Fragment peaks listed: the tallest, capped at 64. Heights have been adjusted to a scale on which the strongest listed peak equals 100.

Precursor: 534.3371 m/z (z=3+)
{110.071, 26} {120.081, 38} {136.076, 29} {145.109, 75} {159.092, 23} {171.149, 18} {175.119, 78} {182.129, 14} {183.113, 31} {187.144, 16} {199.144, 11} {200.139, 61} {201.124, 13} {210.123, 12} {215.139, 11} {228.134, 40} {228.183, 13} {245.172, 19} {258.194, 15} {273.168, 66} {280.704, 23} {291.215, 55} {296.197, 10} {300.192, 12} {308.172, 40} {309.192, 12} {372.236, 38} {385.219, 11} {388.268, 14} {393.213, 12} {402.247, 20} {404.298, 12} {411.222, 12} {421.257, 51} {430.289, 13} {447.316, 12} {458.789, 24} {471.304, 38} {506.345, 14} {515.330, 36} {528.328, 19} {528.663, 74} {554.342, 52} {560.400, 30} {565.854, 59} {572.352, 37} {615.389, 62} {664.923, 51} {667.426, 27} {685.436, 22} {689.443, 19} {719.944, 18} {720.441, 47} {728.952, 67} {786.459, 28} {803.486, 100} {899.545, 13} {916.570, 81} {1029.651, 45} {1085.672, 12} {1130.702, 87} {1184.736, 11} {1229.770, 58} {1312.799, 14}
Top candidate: [iTRAQ4plex]-QVVTLLNELK[iTRAQ4plex]R - 0.99
PTMs: an iTRAQ 4-plex tag on the N-terminus and an iTRAQ 4-plex tag on K10 | Calculated mass: 1599.9916 Da | Error: -1.3 ppm | Explained intensity: 71% | Cleavages seen: 10 of 10 | Observed mass: 1599.989 Da | Order not fixed by the main ion series: none
Annotated peaks: 145.109 -> intact tag, 171.149 -> int(VV-CO), 175.119 -> y1, 183.113 -> int(VT-H2O), 187.144 -> int(TL-CO), 199.144 -> int(VV), 200.139 -> int(LN-CO), 201.124 -> int(VT), 215.139 -> int(TL), 228.134 -> int(LN), 245.172 -> a1, 273.168 -> b1, 280.704 -> y3²⁺, 300.192 -> int(VVT), 372.236 -> b2, 402.247 -> y5²⁺, 430.289 -> y2-NH3, 447.316 -> y2, 458.789 -> y6²⁺, 471.304 -> b3, 515.330 -> y7²⁺, 528.663 -> parent-NH3³⁺, 554.342 -> b4-H2O, 560.400 -> y3, 565.854 -> y8²⁺, 572.352 -> b4, 615.389 -> y9²⁺, 664.923 -> y10²⁺, 667.426 -> b5-H2O, 685.436 -> b5, 689.443 -> y4, 786.459 -> y5-NH3, 803.486 -> y5, 899.545 -> y6-NH3, 916.570 -> y6, 1029.651 -> y7, 1130.702 -> y8, 1229.770 -> y9

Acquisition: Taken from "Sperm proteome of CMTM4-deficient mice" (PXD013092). The sample derives from Mus musculus. Recorded for this sample: material: sperm; itraq mix: Cmtm4 knockout and wild type. Protein digestion was performed with trypsin. Spectra from Q Exactive.